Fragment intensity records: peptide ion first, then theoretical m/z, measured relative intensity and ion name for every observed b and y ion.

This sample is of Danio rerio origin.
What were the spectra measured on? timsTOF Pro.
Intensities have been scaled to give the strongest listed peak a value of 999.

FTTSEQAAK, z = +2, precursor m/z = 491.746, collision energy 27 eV
218.150 607 y2
249.123 734 b2
289.187 569 y3
350.171 455 b3
417.246 354 y4
546.288 683 y5
566.246 329 b5
633.320 999 y6
694.304 341 b6
734.368 658 y7
835.416 923 y8

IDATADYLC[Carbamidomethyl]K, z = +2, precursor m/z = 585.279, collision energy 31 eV
229.118 879 b2
300.155 313 b3
307.143 999 y2
401.203 470 b4
420.228 120 y3
472.240 795 b5
583.291 963 y4
698.318 433 y5
769.355 277 y6
870.403 493 y7
941.440 253 y8
1023.445 144 b9
1056.467 241 y9

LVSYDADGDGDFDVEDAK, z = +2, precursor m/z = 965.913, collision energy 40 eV
213.160 698 b2
300.192 128 b3
333.177 166 y3
462.219 999 y4
463.255 211 b4
561.288 307 y5
578.282 468 b5
649.319 64 b6
676.315 301 y6
764.346 282 b7
823.383 359 y7
936.395 186 b9
938.410 237 y8
995.432 64 y9
1110.459 154 y10
1167.480 122 y11
1282.507 250 y12
1353.544 141 y13
1468.571 186 y14

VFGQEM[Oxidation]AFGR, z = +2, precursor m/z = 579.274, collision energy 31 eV
232.140 80 y2
247.144 87 b2
304.166 32 b3
379.209 220 y3
432.224 35 b4
450.246 279 y4
561.267 5 b5
597.281 240 y5
708.302 56 b6
726.324 370 y6
779.339 10 b7
854.383 142 y7
911.404 999 y8
926.408 13 b8
1058.472 64 y9

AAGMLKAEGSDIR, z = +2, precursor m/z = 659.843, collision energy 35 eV
200.103 116 b3
288.203 62 y2
331.143 289 b4
403.230 96 y3
444.228 271 b5
490.262 37 y4
547.283 336 y5
572.323 117 b6
643.360 175 b7
676.326 573 y6
747.363 999 y7
772.402 162 b8
829.424 52 b9
875.458 688 y8
916.456 34 b10
988.542 77 y9
1031.483 272 b11
1119.583 12 y10
1144.567 15 b12
1176.604 94 y11

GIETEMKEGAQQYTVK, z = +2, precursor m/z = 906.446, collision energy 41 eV
300.155 294 b3
347.229 210 y3
401.203 95 b4
510.292 515 y4
530.246 999 b5
638.351 95 y5
661.286 242 b6
789.381 452 b7
894.468 294 y8
918.424 210 b8
1023.511 505 y9
1046.482 210 b10
1151.605 210 y10
1282.646 105 y11
1302.599 273 b12

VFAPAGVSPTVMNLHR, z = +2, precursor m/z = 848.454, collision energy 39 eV
247.144 258 b2
312.178 500 y2
318.181 564 b3
415.234 620 b4
425.262 177 y3
486.271 999 b5
539.305 774 y4
543.293 370 b6
642.361 516 b7
670.345 709 y5
729.393 588 b8
769.414 467 y6
826.446 81 b9
870.461 427 y7
927.493 113 b10
967.514 564 y8
1026.562 354 b11
1054.546 81 y9
1153.615 741 y10
1157.602 72 b12
1210.636 838 y11
1281.673 242 y12
1378.726 274 y13
1384.729 81 b14
1449.763 395 y14
1521.788 153 b15

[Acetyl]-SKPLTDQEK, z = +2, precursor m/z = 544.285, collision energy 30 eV
258.145 292 b2
276.155 439 y2
355.198 999 b3
404.214 621 y3
468.282 231 b4
519.241 305 y4
620.289 719 y5
684.356 682 b6
733.373 901 y6
812.415 256 b7
830.425 110 y7
941.457 378 b8
958.520 110 y8

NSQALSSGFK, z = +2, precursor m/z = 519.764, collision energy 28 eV
202.082 334 b2
294.181 339 y2
330.141 744 b3
351.203 330 y3
401.178 264 b4
438.235 964 y4
514.262 92 b5
525.267 999 y5
638.351 722 y6
709.388 647 y7
837.446 269 y8
924.479 286 y9